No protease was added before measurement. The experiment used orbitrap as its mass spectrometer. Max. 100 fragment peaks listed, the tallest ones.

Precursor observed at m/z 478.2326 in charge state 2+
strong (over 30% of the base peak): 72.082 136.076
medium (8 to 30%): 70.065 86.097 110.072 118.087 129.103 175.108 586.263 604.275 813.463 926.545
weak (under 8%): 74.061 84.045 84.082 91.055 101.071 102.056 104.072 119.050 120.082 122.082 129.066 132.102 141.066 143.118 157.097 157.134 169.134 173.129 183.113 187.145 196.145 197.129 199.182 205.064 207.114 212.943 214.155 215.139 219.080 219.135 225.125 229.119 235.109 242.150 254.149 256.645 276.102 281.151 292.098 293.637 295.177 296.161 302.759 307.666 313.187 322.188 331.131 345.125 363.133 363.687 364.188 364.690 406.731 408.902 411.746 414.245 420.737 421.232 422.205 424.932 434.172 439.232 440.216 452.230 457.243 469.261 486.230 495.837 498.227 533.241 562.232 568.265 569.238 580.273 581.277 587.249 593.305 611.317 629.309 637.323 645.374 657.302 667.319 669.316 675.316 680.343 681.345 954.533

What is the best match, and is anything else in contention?
QIASGM[+15.9949]AYV (99%)

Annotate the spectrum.
m/z 72.082: V immonium
m/z 84.045: Q-NH3 immonium
m/z 86.097: L/I immonium
m/z 101.071: a1
m/z 118.087: y1
m/z 136.076: Y immonium
m/z 205.064: int GM[+15.9949]
m/z 207.114: int AY-CO
m/z 214.155: a2
m/z 219.080: int M[+15.9949]A
m/z 225.125: b2-NH3
m/z 235.109: int AY
m/z 242.150: b2
m/z 276.102: int GM[+15.9949]A
m/z 281.151: y2
m/z 292.098: int SGM[+15.9949]
m/z 295.177: b3-H2O
m/z 296.161: b3-NH3
m/z 313.187: b3
m/z 363.133: int ASGM[+15.9949]
m/z 439.232: b5-H2O
m/z 440.216: b5-NH3
m/z 457.243: b5
m/z 586.263: b6-H2O
m/z 587.249: b6-NH3
m/z 604.275: b6
m/z 611.317: b7-CH4SO
m/z 657.302: b7-H2O
m/z 675.316: b7